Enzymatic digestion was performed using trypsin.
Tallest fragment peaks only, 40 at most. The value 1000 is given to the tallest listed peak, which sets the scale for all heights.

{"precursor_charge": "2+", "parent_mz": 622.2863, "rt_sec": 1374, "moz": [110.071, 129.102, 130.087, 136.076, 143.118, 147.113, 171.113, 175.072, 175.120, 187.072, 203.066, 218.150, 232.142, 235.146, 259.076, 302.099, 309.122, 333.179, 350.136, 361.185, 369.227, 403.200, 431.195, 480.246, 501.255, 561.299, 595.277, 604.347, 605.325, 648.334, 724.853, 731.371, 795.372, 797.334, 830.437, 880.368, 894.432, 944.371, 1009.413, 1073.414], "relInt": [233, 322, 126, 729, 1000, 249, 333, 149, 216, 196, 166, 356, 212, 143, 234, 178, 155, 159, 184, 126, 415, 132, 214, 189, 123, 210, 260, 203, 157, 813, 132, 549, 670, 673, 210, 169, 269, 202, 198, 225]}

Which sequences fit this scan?
EGYVM[Oxidation]SSIEGR
Match confidence: 99%

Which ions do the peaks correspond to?
136.076 is immonium Y | 175.120 is y1 | 187.072 is b2 | 232.142 is y2 | 350.136 is b3 | 361.185 is y3 | 431.195 is b4-18 | 561.299 is y5 | 648.334 is y6 | 731.371 is y7-64 | 795.372 is y7 | 830.437 is y8-64 | 894.432 is y8